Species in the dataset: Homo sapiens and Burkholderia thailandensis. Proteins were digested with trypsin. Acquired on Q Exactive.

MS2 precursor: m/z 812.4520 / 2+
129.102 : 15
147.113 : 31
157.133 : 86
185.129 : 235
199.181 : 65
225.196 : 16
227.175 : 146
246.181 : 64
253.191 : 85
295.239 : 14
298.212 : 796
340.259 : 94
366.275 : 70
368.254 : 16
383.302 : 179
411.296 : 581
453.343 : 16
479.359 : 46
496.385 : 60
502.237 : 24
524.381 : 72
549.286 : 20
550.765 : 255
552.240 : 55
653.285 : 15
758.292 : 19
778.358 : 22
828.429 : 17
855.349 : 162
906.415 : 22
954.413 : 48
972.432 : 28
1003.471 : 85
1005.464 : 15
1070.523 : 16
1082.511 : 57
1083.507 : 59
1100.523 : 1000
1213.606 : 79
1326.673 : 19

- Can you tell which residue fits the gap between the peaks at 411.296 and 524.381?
  Delta = 113.085; match: leucine or isoleucine (L/I) (residue mass 113.084).

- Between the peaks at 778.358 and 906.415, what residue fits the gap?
  Spacing 128.057 -> glutamine (Q), residue mass 128.059.

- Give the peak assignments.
  147.113 → y1
246.181 → y2
549.286 → y5
778.358 → y7
906.415 → y8
1003.471 → y9
502.237 → y9++
1100.523 → y10
550.765 → y10++
1213.606 → y11
185.129 → b2
298.212 → b3
411.296 → b4
524.381 → b5
129.102 → y1-H2O
1082.511 → y10-H2O
157.133 → a2
383.302 → a4
496.385 → a5
199.181 → internal IL-CO
227.175 → internal IL
340.259 → internal ILL
453.343 → internal ILLL
552.240 → internal PPQND
653.285 → internal PPQNDT
1083.507 → y10-H2O isotope

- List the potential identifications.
  AILLLPPQNDTSDVK
How sure: firm

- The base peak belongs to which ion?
  The m/z 1100.523 peak is y10, meaning the last 10 residues (PPQNDTSDVK), charge 1+.

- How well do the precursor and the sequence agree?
  Theoretical m/z = 812.4512, thus error = +0.9 ppm.

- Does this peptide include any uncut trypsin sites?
  It has none.

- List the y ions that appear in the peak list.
  y1, y2, y5, y7, y8, y9, y10 and y11.